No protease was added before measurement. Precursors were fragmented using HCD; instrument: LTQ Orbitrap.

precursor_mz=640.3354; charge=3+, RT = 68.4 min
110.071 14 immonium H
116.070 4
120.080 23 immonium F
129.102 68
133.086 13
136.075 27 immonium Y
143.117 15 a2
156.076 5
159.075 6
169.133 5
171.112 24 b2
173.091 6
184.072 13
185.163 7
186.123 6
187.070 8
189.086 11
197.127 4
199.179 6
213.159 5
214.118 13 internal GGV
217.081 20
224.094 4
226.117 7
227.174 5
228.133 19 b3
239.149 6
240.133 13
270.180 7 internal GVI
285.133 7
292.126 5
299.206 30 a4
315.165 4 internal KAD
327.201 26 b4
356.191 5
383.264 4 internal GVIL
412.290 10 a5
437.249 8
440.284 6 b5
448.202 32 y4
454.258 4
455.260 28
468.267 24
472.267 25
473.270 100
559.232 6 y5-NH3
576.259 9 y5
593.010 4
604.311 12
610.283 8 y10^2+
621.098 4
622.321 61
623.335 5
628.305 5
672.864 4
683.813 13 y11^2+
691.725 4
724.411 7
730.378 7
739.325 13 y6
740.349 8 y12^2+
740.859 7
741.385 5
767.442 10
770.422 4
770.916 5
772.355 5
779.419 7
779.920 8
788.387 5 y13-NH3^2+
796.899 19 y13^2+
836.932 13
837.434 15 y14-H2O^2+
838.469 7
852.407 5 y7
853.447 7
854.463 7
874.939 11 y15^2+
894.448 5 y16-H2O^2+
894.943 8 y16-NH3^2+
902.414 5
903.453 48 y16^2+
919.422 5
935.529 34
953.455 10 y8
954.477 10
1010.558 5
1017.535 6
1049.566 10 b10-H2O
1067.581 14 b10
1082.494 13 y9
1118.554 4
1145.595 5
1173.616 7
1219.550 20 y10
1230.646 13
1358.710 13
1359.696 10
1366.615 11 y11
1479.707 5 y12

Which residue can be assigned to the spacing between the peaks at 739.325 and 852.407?
The difference is 113.082, which corresponds to leucine or isoleucine (L/I), residue mass 113.084.

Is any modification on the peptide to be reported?
No, none to report.

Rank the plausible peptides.
IGGVILFHETLYQKADD 99%